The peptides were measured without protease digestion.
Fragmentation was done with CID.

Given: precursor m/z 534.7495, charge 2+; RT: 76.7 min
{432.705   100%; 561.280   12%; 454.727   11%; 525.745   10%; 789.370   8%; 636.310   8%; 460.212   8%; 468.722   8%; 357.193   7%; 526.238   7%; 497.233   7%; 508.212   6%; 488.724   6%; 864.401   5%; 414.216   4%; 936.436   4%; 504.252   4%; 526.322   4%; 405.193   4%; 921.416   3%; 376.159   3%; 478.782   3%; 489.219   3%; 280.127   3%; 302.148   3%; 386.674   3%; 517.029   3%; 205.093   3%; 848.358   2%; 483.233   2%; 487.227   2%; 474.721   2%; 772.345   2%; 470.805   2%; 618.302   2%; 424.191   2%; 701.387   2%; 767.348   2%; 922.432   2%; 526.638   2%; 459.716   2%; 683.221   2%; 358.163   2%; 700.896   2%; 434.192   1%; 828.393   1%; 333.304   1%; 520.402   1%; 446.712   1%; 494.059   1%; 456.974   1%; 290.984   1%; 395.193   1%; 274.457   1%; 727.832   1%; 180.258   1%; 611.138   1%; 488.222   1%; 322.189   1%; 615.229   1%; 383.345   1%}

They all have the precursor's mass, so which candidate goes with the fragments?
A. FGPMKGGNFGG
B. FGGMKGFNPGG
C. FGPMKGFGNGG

Candidate A, FGPMKGGNFGG. The counts of b and y ions that match are 15 for A, 6 for B and 12 for C.

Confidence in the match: firm
Assignments:
280.13,y3
508.21,y6
636.31,y7
767.35,y8
864.40,y9
432.71,y9++
921.42,y10
302.15,b3
561.28,b5
618.30,b6
789.37,b8
395.19,b8++
936.44,b9
468.72,b9++
497.23,b10++
376.16,y4-H2O
424.19,y9-NH3++
772.35,b8-NH3
386.67,b8-NH3++
459.72,b9-H2O++
460.21,b9-NH3++
488.22,b10-H2O++
488.72,b10-NH3++
525.75,precursor-H2O++
526.24,precursor-NH3++
357.19,int. PMK
414.22,int. GPMK